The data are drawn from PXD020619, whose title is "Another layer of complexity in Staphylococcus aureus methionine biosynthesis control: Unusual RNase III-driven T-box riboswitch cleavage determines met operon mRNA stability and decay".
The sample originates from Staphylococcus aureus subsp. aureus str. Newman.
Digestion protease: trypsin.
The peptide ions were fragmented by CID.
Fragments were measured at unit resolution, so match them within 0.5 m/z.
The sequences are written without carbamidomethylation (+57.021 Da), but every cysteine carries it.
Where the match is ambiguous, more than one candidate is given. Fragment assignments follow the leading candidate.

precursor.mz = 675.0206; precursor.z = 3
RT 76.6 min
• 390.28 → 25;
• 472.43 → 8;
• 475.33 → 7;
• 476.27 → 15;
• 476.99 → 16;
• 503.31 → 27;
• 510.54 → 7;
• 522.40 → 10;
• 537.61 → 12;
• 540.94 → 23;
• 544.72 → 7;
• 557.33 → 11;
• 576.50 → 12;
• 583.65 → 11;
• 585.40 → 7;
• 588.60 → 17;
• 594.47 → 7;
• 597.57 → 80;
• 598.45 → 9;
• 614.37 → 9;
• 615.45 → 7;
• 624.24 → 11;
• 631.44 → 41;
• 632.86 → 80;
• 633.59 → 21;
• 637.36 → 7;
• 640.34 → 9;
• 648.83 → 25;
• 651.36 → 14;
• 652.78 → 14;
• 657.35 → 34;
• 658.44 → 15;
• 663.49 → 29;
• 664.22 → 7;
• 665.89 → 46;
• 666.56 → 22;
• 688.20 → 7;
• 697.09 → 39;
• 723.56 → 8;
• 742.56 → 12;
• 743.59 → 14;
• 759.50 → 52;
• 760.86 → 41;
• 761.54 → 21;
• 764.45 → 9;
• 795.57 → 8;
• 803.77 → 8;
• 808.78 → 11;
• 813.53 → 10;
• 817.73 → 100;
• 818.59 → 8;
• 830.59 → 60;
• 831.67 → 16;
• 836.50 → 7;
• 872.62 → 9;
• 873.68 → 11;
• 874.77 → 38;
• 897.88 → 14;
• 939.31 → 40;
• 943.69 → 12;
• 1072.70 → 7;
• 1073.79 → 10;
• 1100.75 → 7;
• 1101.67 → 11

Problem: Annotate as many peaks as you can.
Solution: 390.28 (y3 +NEK) | 503.31 (y4 +L) | 631.44 (y5 +Q) | 759.50 (y6 +Q) | 830.59 (y7 +A) | 943.69 (y8 +L) | 472.43 (y8^2) | 1072.70 (y9 +E) | 897.88 (y15^2) | 723.56 (b6) | 836.50 (b7 +I) | 476.27 (b8^2 +D) | 540.94 (b9^2 +E) | 597.57 (b10^2 +L) | 632.86 (b11^2 +A) | 697.09 (b12^2 +Q) | 760.86 (b13^2 +Q) | 817.73 (b14^2 +L) | 874.77 (b15^2 +N) | 939.31 (b16^2 +E) | 614.37 (y5-NH3) | 813.53 (y7-NH3) | 585.40 (y10-H2O^2) | 576.50 (b5-H2O) | 588.60 (b10-H2O^2) | 831.67 (y7 M+1)

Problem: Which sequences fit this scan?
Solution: TKHNLEIDELAQQLNEK (confident)

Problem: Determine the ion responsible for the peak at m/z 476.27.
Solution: The peak at m/z 476.27 comes from b8^2, that is, the first 8 residues (TKHNLEID), charge 2+.

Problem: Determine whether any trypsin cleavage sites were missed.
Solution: No cut occurred after K2, so the count is 1.

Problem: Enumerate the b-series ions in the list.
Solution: b6, b7, b8, b9, b10, b11, b12, b13, b14, b15 and b16.